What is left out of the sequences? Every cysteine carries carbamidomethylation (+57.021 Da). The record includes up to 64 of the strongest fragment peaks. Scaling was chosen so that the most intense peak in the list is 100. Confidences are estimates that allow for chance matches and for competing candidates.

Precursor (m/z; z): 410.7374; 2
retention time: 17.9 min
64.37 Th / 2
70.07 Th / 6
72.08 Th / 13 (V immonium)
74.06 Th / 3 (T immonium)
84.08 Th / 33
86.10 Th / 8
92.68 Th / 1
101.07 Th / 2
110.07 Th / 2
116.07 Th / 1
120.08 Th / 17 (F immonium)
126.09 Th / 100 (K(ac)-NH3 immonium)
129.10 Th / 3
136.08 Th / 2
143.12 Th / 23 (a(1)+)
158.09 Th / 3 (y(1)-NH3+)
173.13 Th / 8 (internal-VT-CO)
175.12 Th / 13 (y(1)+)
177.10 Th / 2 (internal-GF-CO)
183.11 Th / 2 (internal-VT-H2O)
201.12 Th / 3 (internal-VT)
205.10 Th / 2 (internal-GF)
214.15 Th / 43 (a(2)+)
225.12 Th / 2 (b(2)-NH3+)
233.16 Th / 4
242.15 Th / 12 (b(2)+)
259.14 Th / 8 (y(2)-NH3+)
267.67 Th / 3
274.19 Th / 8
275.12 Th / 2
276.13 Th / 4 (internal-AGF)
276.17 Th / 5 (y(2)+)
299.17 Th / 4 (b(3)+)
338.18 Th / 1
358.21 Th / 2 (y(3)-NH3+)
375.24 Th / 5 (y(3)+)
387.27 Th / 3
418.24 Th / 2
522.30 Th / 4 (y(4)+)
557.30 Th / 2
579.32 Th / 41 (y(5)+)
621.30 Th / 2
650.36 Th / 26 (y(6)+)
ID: K[Acetyl]AGFVTR
Conf.: good, 90%
PTMs: acetylation on K1 | Elemental formula: C37H61N11O10 | Precursor mass error: -0.0 ppm | Share of listed intensity explained: 80% | Backbone bonds with an ion: 6 of 6 | Precursor neutral mass: 819.460 Da | Order not shown by the fragments: none

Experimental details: Recorded for this sample: method: data-dependent acquisition. Enzyme used for proteolysis: trypsin. Spectra were acquired by HCD fragmentation.